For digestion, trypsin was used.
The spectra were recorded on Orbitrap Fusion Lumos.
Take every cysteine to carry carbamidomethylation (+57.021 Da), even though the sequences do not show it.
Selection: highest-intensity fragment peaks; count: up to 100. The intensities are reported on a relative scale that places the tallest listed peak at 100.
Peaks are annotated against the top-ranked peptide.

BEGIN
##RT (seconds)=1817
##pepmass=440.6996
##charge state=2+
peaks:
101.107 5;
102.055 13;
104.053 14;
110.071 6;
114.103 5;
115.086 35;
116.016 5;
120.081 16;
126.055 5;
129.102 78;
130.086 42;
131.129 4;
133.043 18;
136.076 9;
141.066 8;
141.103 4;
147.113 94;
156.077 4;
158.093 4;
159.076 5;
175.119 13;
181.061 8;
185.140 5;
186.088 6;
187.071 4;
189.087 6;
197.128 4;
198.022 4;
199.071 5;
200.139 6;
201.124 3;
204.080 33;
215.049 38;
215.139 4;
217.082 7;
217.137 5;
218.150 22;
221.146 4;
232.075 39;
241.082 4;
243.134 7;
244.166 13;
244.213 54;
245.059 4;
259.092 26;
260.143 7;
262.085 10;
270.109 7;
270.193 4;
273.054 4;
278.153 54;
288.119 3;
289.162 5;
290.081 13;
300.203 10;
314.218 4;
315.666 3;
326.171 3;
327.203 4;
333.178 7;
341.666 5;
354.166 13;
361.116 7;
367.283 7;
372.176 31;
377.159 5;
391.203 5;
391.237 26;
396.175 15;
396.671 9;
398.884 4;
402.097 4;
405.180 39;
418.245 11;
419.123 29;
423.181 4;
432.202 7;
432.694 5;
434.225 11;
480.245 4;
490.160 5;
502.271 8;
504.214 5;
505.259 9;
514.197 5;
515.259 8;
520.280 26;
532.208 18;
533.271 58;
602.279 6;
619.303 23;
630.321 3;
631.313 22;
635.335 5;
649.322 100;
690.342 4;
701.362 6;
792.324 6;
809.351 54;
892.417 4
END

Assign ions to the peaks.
[(147.113, "y1"), (278.153, "y2"), (391.237, "y3"), (520.280, "y4"), (649.322, "y5"), (809.351, "y6"), (405.180, "y6(2+)"), (232.075, "b2"), (361.116, "b3"), (490.160, "b4"), (129.102, "y1-18"), (130.086, "y1-17"), (260.143, "y2-18"), (502.271, "y4-18"), (631.313, "y5-18"), (792.324, "y6-17"), (396.175, "y6-18(2+)"), (396.671, "y6-17(2+)"), (204.080, "a2"), (215.139, "internal EL-28"), (241.082, "internal EE-18"), (243.134, "internal EL"), (259.092, "internal EE"), (262.085, "internal CE-28"), (290.081, "internal CE"), (354.166, "internal EEL-18"), (372.176, "internal EEL"), (419.123, "internal CEE"), (532.208, "internal CEEL"), (101.107, "imm(K)"), (102.055, "imm(E)"), (104.053, "imm(M)"), (133.043, "imm(C(cam))")]

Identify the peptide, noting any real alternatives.
- ACEELMK (99%)
Further peaks fit a co-eluting peptide: KAFADPANATDAK, 3+, precursor 440.56. Ions: b2 200.139, y2 218.150, y3 333.178, b4 418.245, y4 434.225, y5 505.259, b5 533.271, y6 619.303, b6 630.321, y7 690.342, b7 701.362